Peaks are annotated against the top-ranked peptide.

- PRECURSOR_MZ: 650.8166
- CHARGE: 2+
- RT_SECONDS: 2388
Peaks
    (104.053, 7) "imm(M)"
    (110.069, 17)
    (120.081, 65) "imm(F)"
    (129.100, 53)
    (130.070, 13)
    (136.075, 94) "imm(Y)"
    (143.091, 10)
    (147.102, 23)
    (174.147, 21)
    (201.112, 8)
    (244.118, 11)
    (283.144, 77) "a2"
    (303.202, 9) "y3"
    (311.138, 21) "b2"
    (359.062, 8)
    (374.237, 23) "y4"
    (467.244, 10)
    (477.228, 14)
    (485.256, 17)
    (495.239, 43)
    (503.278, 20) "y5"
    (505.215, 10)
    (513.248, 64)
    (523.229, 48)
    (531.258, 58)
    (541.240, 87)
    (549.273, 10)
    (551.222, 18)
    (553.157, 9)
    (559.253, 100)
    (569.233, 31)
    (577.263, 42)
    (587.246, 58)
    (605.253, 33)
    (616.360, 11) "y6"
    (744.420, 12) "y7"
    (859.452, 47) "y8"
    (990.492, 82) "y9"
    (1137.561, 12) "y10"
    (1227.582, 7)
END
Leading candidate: YFMDQIEAGVK
Match probability: 0.99
Modified residues: none
Explained intensity: 37%
Bond coverage: 8 of 10
Precursor neutral mass: 1299.619 Da

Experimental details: Digestion: trypsin.